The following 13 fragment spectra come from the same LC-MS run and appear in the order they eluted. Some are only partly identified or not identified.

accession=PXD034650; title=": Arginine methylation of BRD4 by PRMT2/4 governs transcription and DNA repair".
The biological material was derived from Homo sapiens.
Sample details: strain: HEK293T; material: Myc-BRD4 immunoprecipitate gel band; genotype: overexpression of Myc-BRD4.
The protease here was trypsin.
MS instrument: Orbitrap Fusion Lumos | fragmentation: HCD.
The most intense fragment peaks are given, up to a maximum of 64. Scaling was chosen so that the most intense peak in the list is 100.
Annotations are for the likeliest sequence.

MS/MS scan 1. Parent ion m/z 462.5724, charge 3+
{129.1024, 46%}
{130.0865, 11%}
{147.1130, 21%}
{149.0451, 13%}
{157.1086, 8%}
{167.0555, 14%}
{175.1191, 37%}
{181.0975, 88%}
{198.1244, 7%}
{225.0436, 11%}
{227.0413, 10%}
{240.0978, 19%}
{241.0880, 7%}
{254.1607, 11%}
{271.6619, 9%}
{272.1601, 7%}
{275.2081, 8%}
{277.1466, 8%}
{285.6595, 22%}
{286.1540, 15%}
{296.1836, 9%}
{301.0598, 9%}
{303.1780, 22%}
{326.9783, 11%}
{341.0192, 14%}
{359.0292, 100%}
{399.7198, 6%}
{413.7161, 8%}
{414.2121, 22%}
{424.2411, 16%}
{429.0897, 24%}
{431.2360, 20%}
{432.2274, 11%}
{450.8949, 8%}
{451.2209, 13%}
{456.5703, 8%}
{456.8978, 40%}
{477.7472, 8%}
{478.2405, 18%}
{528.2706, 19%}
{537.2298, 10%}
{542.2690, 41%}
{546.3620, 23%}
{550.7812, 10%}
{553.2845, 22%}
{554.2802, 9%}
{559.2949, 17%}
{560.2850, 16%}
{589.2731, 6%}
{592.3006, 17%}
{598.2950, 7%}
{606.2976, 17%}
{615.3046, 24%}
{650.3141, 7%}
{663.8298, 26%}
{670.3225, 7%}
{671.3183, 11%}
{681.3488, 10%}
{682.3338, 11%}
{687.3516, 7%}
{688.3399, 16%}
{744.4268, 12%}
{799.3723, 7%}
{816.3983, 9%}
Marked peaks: y1+ at 175.1191 | y2+ at 303.1780 | y3+ at 431.2360 | y4+ at 560.2850 | y5+ at 688.3399 | y6+ at 816.3983 | y9++ at 615.3046 | b2++ at 157.1086 | b4++ at 285.6595 | b6++ at 413.7161 | b7++ at 478.2405 | b8++ at 542.2690 | b9++ at 606.2976 | y2-NH3+ at 286.1540 | y3-NH3+ at 414.2121 | y5-NH3+ at 671.3183 | y6-NH3+ at 799.3723 | b2-NH3+ at 296.1836 | b3-NH3+ at 424.2411 | b4-NH3+ at 553.2845 | b4-NH3++ at 277.1466 | b5-NH3+ at 681.3488 | parent-H2O+++ at 456.5703 | parent-NH3+++ at 456.8978
Peptide: RRQEQQQ[Deamidated]QQR - 70%; alternatively RRQEQQ[Deamidated]QQQR - 15%; alternatively RRQEQQQQ[Deamidated]QR - 10%

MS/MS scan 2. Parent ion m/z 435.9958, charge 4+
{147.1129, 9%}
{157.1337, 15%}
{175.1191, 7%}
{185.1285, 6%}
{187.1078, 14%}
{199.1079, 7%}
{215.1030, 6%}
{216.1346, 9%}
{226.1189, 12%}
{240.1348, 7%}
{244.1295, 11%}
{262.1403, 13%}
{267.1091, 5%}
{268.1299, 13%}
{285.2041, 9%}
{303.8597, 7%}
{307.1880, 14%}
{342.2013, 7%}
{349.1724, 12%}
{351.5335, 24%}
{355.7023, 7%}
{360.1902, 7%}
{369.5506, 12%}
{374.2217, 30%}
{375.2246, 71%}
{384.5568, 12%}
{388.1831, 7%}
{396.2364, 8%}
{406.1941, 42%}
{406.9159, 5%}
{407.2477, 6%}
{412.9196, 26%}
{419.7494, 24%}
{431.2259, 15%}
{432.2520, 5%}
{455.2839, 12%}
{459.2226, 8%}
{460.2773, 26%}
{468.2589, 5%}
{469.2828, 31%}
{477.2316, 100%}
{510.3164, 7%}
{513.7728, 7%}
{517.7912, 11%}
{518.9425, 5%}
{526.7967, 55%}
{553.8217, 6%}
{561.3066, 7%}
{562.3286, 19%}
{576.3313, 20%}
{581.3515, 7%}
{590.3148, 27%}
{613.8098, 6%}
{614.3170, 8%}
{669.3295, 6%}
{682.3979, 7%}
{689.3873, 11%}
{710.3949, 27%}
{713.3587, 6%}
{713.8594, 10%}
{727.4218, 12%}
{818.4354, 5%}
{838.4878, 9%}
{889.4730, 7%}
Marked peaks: y1+ at 147.1129 | y2+ at 262.1403 | y3+ at 349.1724 | y4+ at 406.1941 | y5+ at 477.2316 | y6+ at 590.3148 | y7+ at 689.3873 | b2+ at 285.2041 | b4+ at 510.3164 | b5+ at 581.3515 | b6+ at 710.3949 | b6++ at 355.7023 | b7+ at 838.4878 | b7++ at 419.7494 | b8++ at 469.2828 | b9++ at 526.7967 | b9+++ at 351.5335 | b10++ at 576.3313 | b10+++ at 384.5568 | y2-H2O+ at 244.1295 | y4-H2O+ at 388.1831 | y5-H2O+ at 459.2226 | b8-H2O++ at 460.2773 | b9-H2O++ at 517.7912 | a6+ at 682.3979 | int IA-CO at 157.1337 | int IA at 185.1285 | int VD-CO at 187.1078 | int VD at 215.1030 | int PQ at 226.1189
Peptide: RKPQAEKVDVIAGSS[Formyl]K - 85%; alternatively RKPQAEKVDVIAGS[Formyl]SK - 5%

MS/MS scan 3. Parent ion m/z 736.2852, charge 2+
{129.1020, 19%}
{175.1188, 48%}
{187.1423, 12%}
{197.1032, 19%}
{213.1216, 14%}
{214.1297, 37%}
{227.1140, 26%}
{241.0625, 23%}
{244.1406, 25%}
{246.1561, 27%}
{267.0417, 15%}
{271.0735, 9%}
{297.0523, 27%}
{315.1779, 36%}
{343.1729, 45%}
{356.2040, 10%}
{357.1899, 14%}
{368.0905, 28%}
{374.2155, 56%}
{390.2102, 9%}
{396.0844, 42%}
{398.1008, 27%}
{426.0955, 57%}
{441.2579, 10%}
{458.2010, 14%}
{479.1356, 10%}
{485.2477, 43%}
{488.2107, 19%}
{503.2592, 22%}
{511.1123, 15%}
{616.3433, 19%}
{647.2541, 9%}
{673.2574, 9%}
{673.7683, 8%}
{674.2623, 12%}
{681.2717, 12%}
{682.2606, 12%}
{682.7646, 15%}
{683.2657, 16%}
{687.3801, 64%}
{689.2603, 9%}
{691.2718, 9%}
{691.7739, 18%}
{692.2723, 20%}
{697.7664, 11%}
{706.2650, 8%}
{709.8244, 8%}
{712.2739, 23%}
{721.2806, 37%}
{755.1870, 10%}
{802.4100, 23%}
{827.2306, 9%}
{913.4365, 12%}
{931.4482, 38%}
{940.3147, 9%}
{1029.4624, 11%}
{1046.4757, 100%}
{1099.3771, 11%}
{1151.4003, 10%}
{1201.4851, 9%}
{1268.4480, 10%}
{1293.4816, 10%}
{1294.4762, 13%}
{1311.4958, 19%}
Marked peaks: y1+ at 175.1188 | y2+ at 246.1561 | y3+ at 374.2155 | y4+ at 503.2592 | y5+ at 616.3433 | y6+ at 687.3801 | y7+ at 802.4100 | y8+ at 931.4482 | y9+ at 1046.4757 | b2+ at 244.1406 | b3+ at 426.0955 | y3-H2O+ at 356.2040 | y3-NH3+ at 357.1899 | y4-H2O+ at 485.2477 | y8-H2O+ at 913.4365 | b2-NH3+ at 227.1140 | a3+ at 398.1008
Peptide: SREDEDALEQAR and an iron(III) ion in place of three protons (+52.911 Da), position not fixed by the fragments - 90%

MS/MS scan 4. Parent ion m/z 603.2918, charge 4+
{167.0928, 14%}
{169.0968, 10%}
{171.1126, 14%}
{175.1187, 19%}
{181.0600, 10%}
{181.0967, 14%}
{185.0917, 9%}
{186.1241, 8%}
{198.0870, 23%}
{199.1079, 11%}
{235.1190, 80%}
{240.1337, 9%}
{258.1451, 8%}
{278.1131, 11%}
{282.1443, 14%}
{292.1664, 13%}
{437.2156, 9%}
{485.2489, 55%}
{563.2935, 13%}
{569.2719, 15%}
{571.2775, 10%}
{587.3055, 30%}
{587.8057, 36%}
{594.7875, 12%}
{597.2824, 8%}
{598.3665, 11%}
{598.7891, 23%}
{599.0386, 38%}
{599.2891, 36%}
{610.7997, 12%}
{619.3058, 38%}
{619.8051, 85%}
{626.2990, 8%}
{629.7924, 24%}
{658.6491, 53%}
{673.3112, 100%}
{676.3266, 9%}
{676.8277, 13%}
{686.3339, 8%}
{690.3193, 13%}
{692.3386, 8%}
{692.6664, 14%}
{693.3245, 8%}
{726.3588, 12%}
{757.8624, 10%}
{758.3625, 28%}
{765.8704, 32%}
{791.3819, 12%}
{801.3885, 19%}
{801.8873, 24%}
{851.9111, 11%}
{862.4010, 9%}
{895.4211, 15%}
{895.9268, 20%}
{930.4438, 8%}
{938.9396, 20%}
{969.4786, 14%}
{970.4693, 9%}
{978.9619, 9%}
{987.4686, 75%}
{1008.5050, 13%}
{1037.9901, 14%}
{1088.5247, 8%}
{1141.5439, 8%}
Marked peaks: y1+ at 175.1187 | y7+ at 969.4786 | y7++ at 485.2489 | y10++ at 629.7924 | y11++ at 673.3112 | y12++ at 765.8704 | y13++ at 801.3885 | y14++ at 851.9111 | y15++ at 895.4211 | y15+++ at 597.2824 | y16++ at 938.9396 | y16+++ at 626.2990 | y17++ at 987.4686 | y17+++ at 658.6491 | y18++ at 1037.9901 | y18+++ at 692.3386 | y19++ at 1088.5247 | y20+++ at 758.3625 | b2+ at 235.1190 | b4+ at 437.2156 | y16-NH3++ at 930.4438 | y17-NH3++ at 978.9619 | b7-H2O+ at 690.3193 | b8-H2O+ at 791.3819 | b9-H2O+ at 862.4010 | parent-H2O++++ at 598.7891 | parent-NH3++++ at 599.0386 | int PT-CO at 171.1126 | int PT-H2O at 181.0967 | int PS at 185.0917 | int PT at 199.1079 | parent-NH3++++ isotope at 599.2891 | y13++ isotope at 801.8873 | y15++ isotope at 895.9268
Peptide: HPTTPSSTAK[Carbamidomethyl]SSSDSFEQFRR - 75%

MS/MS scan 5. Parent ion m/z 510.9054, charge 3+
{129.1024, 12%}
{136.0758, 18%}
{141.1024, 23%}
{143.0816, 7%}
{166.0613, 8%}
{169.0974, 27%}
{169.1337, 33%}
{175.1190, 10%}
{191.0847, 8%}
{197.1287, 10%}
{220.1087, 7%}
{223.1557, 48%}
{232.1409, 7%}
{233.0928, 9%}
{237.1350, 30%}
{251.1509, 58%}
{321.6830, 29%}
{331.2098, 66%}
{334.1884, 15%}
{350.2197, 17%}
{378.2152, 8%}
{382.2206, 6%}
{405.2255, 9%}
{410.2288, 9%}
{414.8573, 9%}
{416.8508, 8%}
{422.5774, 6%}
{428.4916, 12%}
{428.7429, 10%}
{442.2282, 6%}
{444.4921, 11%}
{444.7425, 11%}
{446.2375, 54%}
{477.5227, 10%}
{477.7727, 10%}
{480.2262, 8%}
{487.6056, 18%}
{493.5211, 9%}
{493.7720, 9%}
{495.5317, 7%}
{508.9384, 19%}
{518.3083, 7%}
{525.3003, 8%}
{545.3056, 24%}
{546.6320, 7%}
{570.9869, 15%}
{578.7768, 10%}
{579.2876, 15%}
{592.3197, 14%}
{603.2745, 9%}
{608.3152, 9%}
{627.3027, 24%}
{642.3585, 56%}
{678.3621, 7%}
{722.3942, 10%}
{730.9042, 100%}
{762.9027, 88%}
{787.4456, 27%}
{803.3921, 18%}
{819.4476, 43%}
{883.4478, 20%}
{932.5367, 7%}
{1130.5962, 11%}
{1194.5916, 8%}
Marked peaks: y1+ at 175.1190 | y4+ at 480.2262 | y5+ at 579.2876 | y6+ at 678.3621 | y10++ at 578.7768 | y11++ at 627.3027 | Imm-Y at 136.0758
Peptide: YNPPDHEVVAM[Dioxidation]AR - 40%

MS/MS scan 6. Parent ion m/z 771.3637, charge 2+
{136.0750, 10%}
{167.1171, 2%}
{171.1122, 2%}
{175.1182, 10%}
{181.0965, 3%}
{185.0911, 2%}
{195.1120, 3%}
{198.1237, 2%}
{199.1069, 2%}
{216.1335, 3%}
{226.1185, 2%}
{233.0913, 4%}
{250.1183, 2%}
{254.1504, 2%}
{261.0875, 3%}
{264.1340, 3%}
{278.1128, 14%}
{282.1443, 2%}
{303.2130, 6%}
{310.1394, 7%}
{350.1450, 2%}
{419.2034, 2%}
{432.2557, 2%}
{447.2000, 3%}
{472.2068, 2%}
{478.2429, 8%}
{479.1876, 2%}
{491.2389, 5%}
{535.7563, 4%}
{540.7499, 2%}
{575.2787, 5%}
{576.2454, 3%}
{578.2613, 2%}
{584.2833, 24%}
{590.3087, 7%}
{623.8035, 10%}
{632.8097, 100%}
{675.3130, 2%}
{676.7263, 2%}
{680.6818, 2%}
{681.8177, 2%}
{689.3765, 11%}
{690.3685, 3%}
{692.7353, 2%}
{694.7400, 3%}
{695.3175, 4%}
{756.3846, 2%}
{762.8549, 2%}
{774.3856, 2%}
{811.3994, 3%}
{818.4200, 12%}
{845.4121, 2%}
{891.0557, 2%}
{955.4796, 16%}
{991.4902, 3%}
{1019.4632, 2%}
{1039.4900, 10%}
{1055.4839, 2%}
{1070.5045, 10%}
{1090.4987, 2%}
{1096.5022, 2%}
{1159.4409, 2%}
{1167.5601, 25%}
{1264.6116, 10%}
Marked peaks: y1+ at 175.1182 | y7+ at 818.4200 | y8+ at 955.4796 | y8++ at 478.2429 | y9+ at 1070.5045 | y9++ at 535.7563 | y10+ at 1167.5601 | y10++ at 584.2833 | y11+ at 1264.6116 | y11++ at 632.8097 | b2+ at 278.1128 | y10-H2O++ at 575.2787 | y11-H2O++ at 623.8035 | b2-NH3+ at 261.0875 | b9-H2O+ at 1019.4632 | b10-H2O+ at 1090.4987 | a2+ at 250.1183 | parent-NH3++ at 762.8549 | int PP-CO at 167.1171 | int VA at 171.1122 | int PP at 195.1120 | int PPD at 310.1394 | int PDH at 350.1450 | int PPDH at 447.2000 | Imm-Y at 136.0750
Peptide: YNPPDHDVVAM[Carbamidomethyl]AR - 60%; alternatively YNPPDHD[Carbamidomethyl]VVAMAR - 15%

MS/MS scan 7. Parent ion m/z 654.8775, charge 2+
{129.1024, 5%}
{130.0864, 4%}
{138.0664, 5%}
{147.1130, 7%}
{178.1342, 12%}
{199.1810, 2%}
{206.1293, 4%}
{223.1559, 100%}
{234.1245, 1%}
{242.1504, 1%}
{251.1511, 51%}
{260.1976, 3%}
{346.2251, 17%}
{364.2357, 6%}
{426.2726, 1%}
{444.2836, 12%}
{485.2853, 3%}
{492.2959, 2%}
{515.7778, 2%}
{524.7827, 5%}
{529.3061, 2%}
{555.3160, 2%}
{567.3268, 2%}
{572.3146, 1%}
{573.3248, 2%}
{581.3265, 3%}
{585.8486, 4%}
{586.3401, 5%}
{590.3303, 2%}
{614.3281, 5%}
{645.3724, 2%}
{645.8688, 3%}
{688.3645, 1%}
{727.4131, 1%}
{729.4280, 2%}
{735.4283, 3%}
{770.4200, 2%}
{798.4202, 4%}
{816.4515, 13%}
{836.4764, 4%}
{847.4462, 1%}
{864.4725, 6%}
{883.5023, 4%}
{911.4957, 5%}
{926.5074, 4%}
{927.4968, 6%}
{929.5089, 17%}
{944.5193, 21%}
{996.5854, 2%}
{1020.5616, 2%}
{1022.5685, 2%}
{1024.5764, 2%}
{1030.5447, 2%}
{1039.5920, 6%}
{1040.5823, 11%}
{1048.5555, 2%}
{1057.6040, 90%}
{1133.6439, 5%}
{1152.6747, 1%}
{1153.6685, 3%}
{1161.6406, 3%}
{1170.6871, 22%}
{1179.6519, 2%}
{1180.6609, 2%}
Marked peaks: y6+ at 847.4462 | y7+ at 944.5193 | y8+ at 1057.6040 | y8++ at 529.3061 | y9+ at 1170.6871 | y9++ at 585.8486 | b2+ at 251.1511 | b3+ at 364.2357 | b9+ at 1133.6439 | b9++ at 567.3268 | y7-NH3+ at 927.4968 | y8-NH3+ at 1040.5823 | y9-NH3+ at 1153.6685 | b3-H2O+ at 346.2251 | a2+ at 223.1559 | parent-H2O++ at 645.3724 | parent-NH3++ at 645.8688 | int LQ at 242.1504
Peptide: HLLPM[Oxidation]LQRQR picked at isotope +1 - 75%

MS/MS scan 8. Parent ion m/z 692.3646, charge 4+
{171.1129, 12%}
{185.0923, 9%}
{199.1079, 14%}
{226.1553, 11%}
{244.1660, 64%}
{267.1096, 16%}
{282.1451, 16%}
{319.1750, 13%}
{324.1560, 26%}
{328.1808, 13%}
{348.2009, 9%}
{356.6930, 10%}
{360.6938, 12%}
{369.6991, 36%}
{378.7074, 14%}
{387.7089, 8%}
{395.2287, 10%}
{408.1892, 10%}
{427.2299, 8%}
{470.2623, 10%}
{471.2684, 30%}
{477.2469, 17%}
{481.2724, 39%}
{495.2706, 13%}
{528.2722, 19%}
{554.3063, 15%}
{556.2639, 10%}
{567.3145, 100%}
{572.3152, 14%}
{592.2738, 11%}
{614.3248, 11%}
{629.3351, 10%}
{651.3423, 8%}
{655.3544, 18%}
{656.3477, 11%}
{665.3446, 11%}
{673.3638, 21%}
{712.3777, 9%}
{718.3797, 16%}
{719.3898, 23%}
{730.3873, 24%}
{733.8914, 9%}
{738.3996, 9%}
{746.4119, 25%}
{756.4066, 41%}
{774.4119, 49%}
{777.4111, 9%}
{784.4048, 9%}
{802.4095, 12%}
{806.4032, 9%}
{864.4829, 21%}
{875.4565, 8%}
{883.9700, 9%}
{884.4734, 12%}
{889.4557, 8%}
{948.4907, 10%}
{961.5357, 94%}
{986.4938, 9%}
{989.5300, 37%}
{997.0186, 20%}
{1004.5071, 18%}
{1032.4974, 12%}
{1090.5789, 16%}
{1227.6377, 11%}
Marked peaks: no assignments
Peptide: unidentified

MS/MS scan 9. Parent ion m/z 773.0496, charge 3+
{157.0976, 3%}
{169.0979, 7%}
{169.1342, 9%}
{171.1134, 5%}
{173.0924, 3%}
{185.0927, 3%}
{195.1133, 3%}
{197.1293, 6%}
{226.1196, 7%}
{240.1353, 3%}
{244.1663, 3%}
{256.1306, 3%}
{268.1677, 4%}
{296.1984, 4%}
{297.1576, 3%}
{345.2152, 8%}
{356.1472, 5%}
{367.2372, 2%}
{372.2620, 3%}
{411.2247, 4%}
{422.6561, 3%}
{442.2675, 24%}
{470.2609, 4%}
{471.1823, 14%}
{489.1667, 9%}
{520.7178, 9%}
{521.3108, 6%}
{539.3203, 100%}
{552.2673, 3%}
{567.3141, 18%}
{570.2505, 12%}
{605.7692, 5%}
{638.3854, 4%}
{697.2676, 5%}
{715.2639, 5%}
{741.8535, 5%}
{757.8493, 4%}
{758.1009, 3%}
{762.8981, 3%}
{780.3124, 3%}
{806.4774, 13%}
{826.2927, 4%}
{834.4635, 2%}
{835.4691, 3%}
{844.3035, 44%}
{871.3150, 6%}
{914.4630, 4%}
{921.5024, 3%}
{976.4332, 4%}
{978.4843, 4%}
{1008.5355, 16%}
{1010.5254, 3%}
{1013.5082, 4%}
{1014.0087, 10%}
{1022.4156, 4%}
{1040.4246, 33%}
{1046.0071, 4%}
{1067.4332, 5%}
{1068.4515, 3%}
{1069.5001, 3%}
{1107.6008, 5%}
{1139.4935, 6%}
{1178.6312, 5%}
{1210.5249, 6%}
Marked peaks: y3+ at 345.2152 | y4+ at 442.2675 | y5+ at 539.3203 | y6+ at 638.3854 | y8+ at 806.4774 | y9+ at 921.5024 | y10+ at 1008.5355 | y11+ at 1107.6008 | y12+ at 1178.6312 | b4+ at 489.1667 | b6+ at 715.2639 | b7+ at 844.3035 | b9+ at 1040.4246 | b10+ at 1139.4935 | b11+ at 1210.5249 | y5-H2O+ at 521.3108 | b7-H2O+ at 826.2927 | b9-H2O+ at 1022.4156 | int PA at 169.0979 | int PV-CO at 169.1342 | int VA at 171.1134 | int PP at 195.1133 | int PV at 197.1293 | int PAV at 268.1677 | int PVV at 296.1984 | int EPE at 356.1472 | int PVVA at 367.2372 | int PEEPV at 552.2673 | int PDEPEE at 697.2676
Peptide: M[Oxidation]PDEPEEPVVAVSS[Formyl]PAVPPPTK - 85%

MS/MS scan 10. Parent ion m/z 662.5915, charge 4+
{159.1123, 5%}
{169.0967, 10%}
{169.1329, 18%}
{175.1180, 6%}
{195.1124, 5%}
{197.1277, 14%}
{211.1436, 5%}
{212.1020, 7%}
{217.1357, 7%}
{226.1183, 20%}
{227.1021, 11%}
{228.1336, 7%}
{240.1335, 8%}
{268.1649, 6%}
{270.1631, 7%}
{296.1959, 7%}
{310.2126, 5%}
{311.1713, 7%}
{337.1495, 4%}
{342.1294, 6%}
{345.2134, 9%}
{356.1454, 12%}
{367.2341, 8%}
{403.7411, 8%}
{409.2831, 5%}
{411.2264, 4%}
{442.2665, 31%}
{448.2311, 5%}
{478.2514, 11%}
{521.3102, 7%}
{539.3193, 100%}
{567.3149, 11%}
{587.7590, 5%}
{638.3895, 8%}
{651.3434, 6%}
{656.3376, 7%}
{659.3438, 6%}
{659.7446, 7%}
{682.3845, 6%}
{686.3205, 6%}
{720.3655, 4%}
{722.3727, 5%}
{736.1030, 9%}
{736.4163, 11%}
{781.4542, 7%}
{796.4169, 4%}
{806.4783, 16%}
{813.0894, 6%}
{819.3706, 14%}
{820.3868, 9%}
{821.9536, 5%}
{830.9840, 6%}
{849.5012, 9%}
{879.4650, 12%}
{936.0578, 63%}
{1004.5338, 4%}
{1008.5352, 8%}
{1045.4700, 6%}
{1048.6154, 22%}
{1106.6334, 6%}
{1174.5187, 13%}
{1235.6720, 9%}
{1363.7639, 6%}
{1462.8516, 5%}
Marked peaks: y3+ at 345.2134 | y4+ at 442.2665 | y5+ at 539.3193 | y5++ at 270.1631 | y6+ at 638.3895 | y8+ at 806.4783 | y8++ at 403.7411 | y10+ at 1008.5352 | b4+ at 478.2514 | b7+ at 819.3706 | b9+ at 1045.4700 | b10+ at 1174.5187 | b10++ at 587.7590 | y5-H2O+ at 521.3102 | int PAV at 268.1649 | int PVV at 296.1959 | int PDE at 342.1294 | int EPE at 356.1454 | int PVVA at 367.2341
Peptide: FAKMPDEPEEPVVAVSS[Formyl]PAVPPPTK - 20%; alternatively FAKMPDEPEEPVVAVS[Formyl]SPAVPPPTK - 20%

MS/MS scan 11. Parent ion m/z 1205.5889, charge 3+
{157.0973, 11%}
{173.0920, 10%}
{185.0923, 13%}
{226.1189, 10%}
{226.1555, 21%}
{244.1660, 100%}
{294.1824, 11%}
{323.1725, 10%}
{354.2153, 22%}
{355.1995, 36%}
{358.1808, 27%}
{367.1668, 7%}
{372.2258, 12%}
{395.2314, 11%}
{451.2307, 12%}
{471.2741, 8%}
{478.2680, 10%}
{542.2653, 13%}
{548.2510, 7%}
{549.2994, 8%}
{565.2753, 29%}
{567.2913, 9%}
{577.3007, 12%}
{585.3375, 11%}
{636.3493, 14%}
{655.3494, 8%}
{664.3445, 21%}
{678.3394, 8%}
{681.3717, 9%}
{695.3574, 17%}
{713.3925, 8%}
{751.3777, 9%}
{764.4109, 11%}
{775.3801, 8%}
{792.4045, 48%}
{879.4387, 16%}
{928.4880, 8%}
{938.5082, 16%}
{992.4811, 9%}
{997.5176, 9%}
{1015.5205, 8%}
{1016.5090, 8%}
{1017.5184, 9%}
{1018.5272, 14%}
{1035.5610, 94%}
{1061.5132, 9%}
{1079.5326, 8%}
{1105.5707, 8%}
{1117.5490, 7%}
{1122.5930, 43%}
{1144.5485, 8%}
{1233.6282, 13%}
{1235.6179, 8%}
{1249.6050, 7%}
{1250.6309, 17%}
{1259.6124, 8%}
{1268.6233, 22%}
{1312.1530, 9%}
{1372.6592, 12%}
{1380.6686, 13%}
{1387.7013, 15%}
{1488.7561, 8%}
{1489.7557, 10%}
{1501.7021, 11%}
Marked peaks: y2+ at 244.1660 | y3+ at 372.2258 | y5+ at 585.3375 | y6+ at 713.3925 | y8+ at 938.5082 | y9+ at 1035.5610 | y10+ at 1122.5930 | y12+ at 1387.7013 | y13+ at 1488.7561 | y22++ at 1268.6233 | y23++ at 1312.1530 | y24++ at 1380.6686 | b9+ at 992.4811 | b10+ at 1079.5326 | y2-H2O+ at 226.1555 | y3-H2O+ at 354.2153 | y3-NH3+ at 355.1995 | y9-NH3+ at 1018.5272 | y10-NH3+ at 1105.5707 | y11-NH3+ at 1233.6282 | y22-H2O++ at 1259.6124 | y26-H2O++ at 1501.7021 | b4-H2O+ at 367.1668 | b6-H2O+ at 577.3007 | b9-CH4SO+ at 928.4880 | b10-CH4SO+ at 1015.5205 | b10-H2O+ at 1061.5132 | a2+ at 173.0920 | int PS-CO at 157.0973 | int PS at 185.0923 | int PQ at 226.1189 | int PPQ at 323.1725 | int PLM[Oxidation] at 358.1808 | int PSPL at 395.2314 | int PPQQ at 451.2307 | int PSPLM[Oxidation] at 542.2653 | int PPQQN at 565.2753 | int PQQNV at 567.2913 | int PSPLM[Oxidation]I at 655.3494 | int PPQQNV at 664.3445 | int PLM[Oxidation]IHS at 695.3574 | y13+ isotope at 1489.7557
Peptide: EAPSPLM[Oxidation]IHSPQMSQ[Deamidated]FQSLTHQSPPQQNVQPK - 30%; alternatively EAPSPLM[Oxidation]IHSPQMSQFQ[Deamidated]SLTHQSPPQQNVQPK - 30%; alternatively EAPSPLM[Oxidation]IHSPQ[Deamidated]MSQFQSLTHQSPPQQNVQPK - 25%

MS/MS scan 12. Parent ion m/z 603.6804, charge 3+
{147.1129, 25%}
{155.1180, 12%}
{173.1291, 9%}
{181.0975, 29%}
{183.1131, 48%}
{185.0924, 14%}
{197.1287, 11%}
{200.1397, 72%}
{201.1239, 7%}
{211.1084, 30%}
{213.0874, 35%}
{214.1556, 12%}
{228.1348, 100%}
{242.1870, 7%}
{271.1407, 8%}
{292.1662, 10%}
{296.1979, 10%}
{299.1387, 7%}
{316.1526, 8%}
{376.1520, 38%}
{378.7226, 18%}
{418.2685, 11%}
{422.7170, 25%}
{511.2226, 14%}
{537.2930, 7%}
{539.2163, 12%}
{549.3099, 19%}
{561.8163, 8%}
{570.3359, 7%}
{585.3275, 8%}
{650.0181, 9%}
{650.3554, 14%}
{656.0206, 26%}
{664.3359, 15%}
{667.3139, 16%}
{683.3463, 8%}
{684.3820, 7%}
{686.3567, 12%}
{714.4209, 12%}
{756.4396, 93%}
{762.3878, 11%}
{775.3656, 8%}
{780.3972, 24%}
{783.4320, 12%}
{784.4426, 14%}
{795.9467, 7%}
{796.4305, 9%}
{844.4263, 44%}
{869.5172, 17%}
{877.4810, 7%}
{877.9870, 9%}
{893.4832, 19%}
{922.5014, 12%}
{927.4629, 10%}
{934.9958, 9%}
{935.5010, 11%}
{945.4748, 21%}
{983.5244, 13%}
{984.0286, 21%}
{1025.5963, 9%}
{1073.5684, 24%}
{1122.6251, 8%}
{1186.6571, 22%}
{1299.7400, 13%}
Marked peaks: y7+ at 756.4396 | y7++ at 378.7226 | y8+ at 869.5172 | y9+ at 1025.5963 | y10++ at 570.3359 | y12++ at 684.3820 | y14++ at 784.4426 | y5-NH3+ at 585.3275 | y10-NH3+ at 1122.6251 | y10-NH3++ at 561.8163 | b8-H2O+ at 922.5014 | a2+ at 214.1556
Peptide: QLSLDINK[Formyl]LPGEKLGR - 40%

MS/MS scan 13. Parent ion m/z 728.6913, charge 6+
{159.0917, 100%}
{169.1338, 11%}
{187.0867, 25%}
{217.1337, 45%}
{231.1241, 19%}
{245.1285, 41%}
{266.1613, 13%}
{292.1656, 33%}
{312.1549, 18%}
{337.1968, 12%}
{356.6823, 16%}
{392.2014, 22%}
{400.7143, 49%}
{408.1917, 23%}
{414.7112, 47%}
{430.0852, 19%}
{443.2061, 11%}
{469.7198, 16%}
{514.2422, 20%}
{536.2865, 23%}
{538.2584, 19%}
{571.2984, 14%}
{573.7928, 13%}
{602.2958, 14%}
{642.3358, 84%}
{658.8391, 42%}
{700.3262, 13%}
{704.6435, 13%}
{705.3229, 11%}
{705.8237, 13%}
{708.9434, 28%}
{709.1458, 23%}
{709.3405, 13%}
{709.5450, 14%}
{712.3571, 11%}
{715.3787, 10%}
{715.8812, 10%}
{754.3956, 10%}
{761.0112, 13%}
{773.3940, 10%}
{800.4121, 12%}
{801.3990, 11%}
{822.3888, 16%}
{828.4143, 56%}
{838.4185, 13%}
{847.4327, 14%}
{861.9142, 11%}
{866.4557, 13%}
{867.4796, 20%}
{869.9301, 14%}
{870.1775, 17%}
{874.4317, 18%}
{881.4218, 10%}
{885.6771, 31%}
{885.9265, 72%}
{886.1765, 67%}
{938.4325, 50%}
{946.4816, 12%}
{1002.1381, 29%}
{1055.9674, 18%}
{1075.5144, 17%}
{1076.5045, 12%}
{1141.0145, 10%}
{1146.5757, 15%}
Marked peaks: y8+ at 938.4325 | y8++ at 469.7198 | y10++ at 602.2958 | y11++ at 658.8391 | y12++ at 715.3787 | y17++ at 1055.9674 | y19++ at 1141.0145 | y19+++ at 761.0112 | y21+++ at 822.3888 | y26+++ at 1002.1381 | b2+ at 266.1613 | b3+ at 337.1968 | b5+ at 571.2984 | b6+ at 642.3358 | b7+ at 828.4143 | b7++ at 414.7112 | y8-CH4SO+ at 874.4317 | int PVD at 312.1549 | int PFY at 408.1917 | int HAAY at 443.2061 | int PFYK at 536.2865 | Imm-W at 159.0917 | y12++ isotope at 715.8812
Peptide: KHAAYAWPFYKPVDVEALGLHDYC[Trioxidation]DIIKHPMDM[Oxidation]STIK - 20%; alternatively KHAAYAWPFYKPVDVEALGLHDYC[Trioxidation]DIIKHPM[Oxidation]DMSTIK - 15%